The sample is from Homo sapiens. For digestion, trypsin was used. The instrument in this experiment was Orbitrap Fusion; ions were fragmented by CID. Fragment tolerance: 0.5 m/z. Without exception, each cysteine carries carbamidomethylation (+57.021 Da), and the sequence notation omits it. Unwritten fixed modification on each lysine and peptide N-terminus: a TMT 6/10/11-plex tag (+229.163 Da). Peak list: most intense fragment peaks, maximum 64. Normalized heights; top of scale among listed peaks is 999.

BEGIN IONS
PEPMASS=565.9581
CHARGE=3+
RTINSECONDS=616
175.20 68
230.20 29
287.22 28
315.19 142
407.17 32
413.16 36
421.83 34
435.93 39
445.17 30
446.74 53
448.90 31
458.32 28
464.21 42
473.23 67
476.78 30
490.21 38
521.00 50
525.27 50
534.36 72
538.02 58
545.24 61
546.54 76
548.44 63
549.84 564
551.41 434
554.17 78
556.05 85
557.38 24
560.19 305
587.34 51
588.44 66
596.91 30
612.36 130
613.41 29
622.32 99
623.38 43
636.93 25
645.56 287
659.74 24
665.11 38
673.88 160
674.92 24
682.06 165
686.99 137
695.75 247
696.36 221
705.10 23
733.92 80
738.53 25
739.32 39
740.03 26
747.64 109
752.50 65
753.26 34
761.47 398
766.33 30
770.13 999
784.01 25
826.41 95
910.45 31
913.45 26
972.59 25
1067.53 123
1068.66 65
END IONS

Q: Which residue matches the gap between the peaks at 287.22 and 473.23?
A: A gap of 186.01 fits tryptophan (W), residue mass 186.08.

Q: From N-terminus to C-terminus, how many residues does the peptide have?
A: A total of 13 residues.

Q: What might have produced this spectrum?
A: GWRPGSGFTNTMR (99%)

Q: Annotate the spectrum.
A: 175.20 y1 | 287.22 b1 | 315.19 b3++ | 407.17 y3 | 435.93 b6++ | 473.23 b2 | 534.36 y10++ | 560.19 parent-H2O+++ | 588.44 b9++ | 612.36 y11++ or b3-NH3 | 622.32 y5 | 623.38 y5 isotope | 645.56 b10++ | 686.99 b11-H2O++ | 695.75 b11++ | 761.47 b12++ | 826.41 y7 | 910.45 b7-NH3 | 913.45 y8 | 1067.53 y10 | 1068.66 y10 isotope

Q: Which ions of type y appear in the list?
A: y1, y3, y5, y7, y8 and y10.

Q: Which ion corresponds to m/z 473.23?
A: m/z 473.23 = b2; the first 2 residues (GW), charge 1+.